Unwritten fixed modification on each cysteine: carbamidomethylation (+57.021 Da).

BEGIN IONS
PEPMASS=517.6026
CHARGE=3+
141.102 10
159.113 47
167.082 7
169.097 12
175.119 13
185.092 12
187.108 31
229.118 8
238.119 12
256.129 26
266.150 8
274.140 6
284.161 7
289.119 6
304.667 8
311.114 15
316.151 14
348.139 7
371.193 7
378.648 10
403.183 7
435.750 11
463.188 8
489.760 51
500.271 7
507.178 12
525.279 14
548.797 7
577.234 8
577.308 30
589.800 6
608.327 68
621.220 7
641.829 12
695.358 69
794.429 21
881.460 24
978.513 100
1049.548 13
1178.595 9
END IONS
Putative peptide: VSSVEAPSVSPARHQ - 99%
Backbone bonds with an ion: 9 of 14 | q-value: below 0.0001 | Species: Mus musculus | Observed mass: 1549.786 Da | Order taken from the database: V1-S2, P11-Q15
Marked peaks: y5 608.327, y5(2+) 304.667, y6 +S 695.358, y7 +V 794.429, y8 +S 881.460, y9 +P 978.513, y9(2+) 489.760, y10 +A 1049.548, y10(2+) 525.279, y11 +E 1178.595, y11(2+) 589.800, b2 +VS 187.108, b3 +S 274.140, b2-H2O 169.097, b3-H2O 256.129, a2 159.113, internal PS-H2O 167.082, internal PS 185.092, internal VE 229.118, internal PSV-H2O 266.150, internal PSV 284.161, internal SVE 316.151, internal PSVS 371.193, internal SSVE 403.183

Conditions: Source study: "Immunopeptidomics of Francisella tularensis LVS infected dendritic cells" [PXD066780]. The experiment did not involve protease digestion of the sample. MS/MS acquired on Q Exactive.